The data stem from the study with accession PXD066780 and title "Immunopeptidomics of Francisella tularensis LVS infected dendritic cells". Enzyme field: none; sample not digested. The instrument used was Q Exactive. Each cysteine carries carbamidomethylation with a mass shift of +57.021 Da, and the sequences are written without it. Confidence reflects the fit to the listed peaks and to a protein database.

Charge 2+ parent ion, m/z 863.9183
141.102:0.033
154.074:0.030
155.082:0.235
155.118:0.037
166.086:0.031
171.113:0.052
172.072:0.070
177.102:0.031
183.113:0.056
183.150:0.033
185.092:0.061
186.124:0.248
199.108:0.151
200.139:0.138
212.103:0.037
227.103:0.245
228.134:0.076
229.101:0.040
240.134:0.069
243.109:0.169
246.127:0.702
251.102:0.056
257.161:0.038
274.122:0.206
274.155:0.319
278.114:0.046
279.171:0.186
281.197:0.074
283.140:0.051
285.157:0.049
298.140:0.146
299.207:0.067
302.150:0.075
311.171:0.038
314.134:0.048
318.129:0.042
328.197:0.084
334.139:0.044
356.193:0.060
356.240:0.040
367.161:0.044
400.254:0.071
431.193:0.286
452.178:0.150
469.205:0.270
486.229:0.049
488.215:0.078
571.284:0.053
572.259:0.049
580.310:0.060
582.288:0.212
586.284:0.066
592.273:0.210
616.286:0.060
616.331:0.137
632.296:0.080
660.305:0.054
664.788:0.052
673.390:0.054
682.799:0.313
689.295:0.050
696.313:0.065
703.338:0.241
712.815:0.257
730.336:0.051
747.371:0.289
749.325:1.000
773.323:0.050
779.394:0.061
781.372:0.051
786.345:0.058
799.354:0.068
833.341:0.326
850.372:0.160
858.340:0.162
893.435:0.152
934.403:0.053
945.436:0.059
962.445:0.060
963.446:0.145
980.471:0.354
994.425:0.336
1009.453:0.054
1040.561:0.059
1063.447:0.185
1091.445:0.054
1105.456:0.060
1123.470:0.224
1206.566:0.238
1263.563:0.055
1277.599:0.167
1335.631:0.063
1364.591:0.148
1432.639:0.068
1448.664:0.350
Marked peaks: 166.086 (y1); 186.124 (b2); 243.109 (int AGN); 279.171 (y2); 281.197 (b3-H2O); 285.157 (int GNI); 298.140 (int PEA); 299.207 (b3); 314.134 (int SPE); 318.129 (int TTD); 356.193 (int AGNI); 400.254 (b4); 469.205 (int PEAGN); 582.288 (int PEAGNI); 616.331 (b6); 632.296 (y6-H2O); 730.336 (y7-NH3); 747.371 (y7); 779.394 (b7); 781.372 (b15^2); 893.435 (b8); 963.446 (b9-NH3); 980.471 (b9); 1206.566 (b11); 1277.599 (b12); 1448.664 (b14)
Proposed sequence: GKITTDYNSPEAGNIF
P(correct): 99%
PTMs: none
Molecular formula: C76H115N19O27
Calculated mass: 1725.8210 Da
Mass error: +0.6 ppm
Intensity explained: 30%
Cleavages seen: 11 of 15
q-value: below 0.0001
Protein's organism: Mus musculus
Observed mass: 1725.822 Da
Stretches of unproven order: G1-K2, T5-D6, P10-E11, G13-N14